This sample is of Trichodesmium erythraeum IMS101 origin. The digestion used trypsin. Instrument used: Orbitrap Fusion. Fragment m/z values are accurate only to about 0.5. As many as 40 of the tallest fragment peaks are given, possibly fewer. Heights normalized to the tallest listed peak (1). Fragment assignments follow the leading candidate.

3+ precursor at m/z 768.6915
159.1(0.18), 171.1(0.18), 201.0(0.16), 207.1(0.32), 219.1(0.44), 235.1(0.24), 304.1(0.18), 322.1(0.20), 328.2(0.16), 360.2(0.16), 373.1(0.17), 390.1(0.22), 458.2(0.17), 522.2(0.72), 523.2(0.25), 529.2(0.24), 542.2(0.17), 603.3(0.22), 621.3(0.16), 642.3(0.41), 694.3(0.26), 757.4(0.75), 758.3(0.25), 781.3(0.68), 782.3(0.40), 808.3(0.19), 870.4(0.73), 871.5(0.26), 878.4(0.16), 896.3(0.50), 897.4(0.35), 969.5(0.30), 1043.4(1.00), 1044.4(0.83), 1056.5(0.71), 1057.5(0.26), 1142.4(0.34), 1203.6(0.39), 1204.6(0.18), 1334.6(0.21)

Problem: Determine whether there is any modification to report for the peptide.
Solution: No, there is none to report.

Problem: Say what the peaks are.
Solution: y2+ at 304.1, y4+ at 522.2, y6+ at 694.3, y7+ at 781.3, y8+ at 896.3, y9+ at 1043.4, y10+ at 1142.4, b2+ at 235.1, b3+ at 322.1, b5+ at 621.3, b8+ at 878.4, b5-H2O+ at 603.3, b20-H2O++ at 1056.5, a2+ at 207.1, W immonium at 159.1, y4+ M+1 at 523.2, y7+ M+1 at 782.3, y8+ M+1 at 897.4, y9+ M+1 at 1044.4

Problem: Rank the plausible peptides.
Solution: {"SFSLWDAAGNLVFDSGDAFER": "very strong, 99%"}

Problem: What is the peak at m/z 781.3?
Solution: That's y7+ at m/z 781.3, in other words the last 7 residues (SGDAFER), charge 1+.

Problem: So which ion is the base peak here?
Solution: m/z 1043.4 = y9+; the last 9 residues (FDSGDAFER), charge 1+.

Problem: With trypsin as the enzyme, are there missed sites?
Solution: There are none.